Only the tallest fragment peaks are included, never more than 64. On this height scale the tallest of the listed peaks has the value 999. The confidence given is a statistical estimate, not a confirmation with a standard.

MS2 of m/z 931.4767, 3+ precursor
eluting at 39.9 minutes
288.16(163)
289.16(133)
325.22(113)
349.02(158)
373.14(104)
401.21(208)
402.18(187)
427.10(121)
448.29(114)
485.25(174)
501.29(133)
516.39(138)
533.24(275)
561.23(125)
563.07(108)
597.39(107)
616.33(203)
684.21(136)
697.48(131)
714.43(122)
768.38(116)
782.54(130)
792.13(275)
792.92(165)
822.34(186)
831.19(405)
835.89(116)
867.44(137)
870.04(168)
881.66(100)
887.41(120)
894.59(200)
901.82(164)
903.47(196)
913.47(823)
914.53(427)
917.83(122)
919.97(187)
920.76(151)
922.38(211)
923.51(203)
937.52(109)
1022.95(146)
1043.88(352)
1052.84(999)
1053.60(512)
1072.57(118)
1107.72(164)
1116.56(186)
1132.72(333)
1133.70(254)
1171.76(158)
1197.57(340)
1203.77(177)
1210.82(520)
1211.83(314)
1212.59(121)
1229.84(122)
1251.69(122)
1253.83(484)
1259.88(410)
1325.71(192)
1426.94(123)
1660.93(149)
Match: GMVLC(cam)KPGSTTPHTDFEGQVYVLKK
How sure: confident, 99%
Formula: C124H198N32O37S2
Error: +1.6 ppm
Share of listed intensity explained: 50%
From protein: Elongation factor Tu (tuf, U1G9Y4)
Residues: 293-317
Species: Cutibacterium granulosum
Peak identities: b3 (288.16), b4 (401.21), b5 (561.23), b13²⁺ (684.21), b7-H2O (768.38), y13²⁺ (782.54), b15²⁺ (792.13), y14²⁺ (831.19), y22³⁺ (835.89), y15²⁺ (881.66), b9-NH3 (913.47), b9-NH3 isotope (914.53), b19²⁺ (1022.95), y19²⁺ (1052.84), y20-H2O²⁺ (1107.72), y20²⁺ (1116.56), b11 (1132.72), b11 isotope (1133.70), y10 (1210.82), y10 isotope (1211.83), b12 (1229.84), b23²⁺ (1259.88), y11 (1325.71), y12 (1426.94), y14 (1660.93)

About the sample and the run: Sample origin: Cutibacterium granulosum DSM 20700. Enzyme: trypsin. Peptides were fragmented with CID and the spectra were recorded on Orbitrap Fusion Lumos. Expect fragment mass errors of up to 0.5 m/z.